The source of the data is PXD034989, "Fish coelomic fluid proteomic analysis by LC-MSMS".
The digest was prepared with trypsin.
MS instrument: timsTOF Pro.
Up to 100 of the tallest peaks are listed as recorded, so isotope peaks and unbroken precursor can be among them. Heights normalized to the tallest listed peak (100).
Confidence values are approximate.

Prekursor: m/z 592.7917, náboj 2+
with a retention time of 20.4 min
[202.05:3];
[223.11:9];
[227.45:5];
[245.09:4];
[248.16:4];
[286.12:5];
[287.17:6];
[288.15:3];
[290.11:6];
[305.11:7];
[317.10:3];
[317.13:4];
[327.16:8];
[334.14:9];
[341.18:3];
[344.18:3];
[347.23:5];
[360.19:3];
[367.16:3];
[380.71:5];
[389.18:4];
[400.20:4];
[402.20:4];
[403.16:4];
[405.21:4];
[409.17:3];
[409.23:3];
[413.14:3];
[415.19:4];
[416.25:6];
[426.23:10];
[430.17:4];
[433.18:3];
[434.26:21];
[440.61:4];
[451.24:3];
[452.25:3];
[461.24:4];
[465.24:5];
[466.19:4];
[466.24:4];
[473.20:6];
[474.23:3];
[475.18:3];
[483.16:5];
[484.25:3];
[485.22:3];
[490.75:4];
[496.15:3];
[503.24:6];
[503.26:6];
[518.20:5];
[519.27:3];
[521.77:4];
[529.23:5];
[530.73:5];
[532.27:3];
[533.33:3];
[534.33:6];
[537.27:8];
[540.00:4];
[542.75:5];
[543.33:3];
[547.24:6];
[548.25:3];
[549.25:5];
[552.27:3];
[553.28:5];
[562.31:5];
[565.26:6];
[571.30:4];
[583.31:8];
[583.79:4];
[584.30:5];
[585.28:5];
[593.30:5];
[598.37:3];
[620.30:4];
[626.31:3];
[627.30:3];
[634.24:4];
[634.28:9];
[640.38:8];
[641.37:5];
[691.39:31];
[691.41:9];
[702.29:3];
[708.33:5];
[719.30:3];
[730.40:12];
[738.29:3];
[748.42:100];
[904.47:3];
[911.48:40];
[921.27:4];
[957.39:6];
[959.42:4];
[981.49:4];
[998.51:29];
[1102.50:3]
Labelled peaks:
mz,ion
248.16,y_2+
347.23,y_3+
434.26,y_4+
533.33,y_5+
691.39,y_7+
748.42,y_8+
911.48,y_9+
998.51,y_10+
416.25,y_4-H2O+
730.40,y_8-H2O+
981.49,y_10-NH3+
490.75,y_10-H2O++
634.24,b_7-H2O+
583.79,prec-H2O++
Ranked matches:
1. GESYGGTVSVTK, probability 99%
Modifications: none
Chemical formula: C50H81N13O20
Precursor mass error: -2.7 ppm
Matched intensity: 40%
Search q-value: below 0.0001
Precursor neutral mass: 1183.569 Da
Stretches of unproven order: G1-E2, G6-T7, T11-K12